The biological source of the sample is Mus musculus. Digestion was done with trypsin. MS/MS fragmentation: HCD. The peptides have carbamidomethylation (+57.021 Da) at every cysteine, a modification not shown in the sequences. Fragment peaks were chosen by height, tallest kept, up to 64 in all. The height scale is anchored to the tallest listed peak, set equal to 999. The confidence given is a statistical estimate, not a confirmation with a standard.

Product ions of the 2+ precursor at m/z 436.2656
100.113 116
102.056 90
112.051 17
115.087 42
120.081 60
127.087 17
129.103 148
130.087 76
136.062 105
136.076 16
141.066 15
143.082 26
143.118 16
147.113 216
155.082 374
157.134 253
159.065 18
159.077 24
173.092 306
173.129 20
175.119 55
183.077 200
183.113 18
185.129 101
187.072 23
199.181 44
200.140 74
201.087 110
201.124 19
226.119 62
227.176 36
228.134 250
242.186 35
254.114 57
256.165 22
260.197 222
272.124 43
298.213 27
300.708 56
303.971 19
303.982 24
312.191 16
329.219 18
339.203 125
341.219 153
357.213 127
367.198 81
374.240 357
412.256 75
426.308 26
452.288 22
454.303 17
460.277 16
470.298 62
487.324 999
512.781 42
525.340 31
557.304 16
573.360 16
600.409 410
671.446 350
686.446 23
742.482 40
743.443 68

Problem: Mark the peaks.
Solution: 147.113 = y1 | 260.197 = y2 | 374.240 = y3 | 487.324 = y4 | 600.409 = y5 | 300.708 = y5++ | 671.446 = y6 | 742.482 = y7 | 201.087 = b2 | 272.124 = b3 | 129.103 = y1-H2O | 130.087 = y1-NH3 | 242.186 = y2-H2O | 357.213 = y3-NH3 | 470.298 = y4-NH3 | 183.077 = b2-H2O | 254.114 = b3-H2O | 367.198 = b4-H2O | 102.056 = a1 | 173.092 = a2 | 115.087 = int AA-CO | 143.082 = int AA | 157.134 = int AL-CO | 185.129 = int AL | 199.181 = int LL-CO | 200.140 = int LN-CO | 227.176 = int LL | 228.134 = int LN | 256.165 = int AAL | 298.213 = int ALL | 341.219 = int LLN | 412.256 = int ALLN | 454.303 = int LLNL

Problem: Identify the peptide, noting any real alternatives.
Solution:
1) EAALLNLK	99%

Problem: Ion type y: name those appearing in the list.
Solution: y1, y2, y3, y4, y5, y6 and y7.

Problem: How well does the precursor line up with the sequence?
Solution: Calculated m/z 436.2660 implies an error of -0.9 ppm.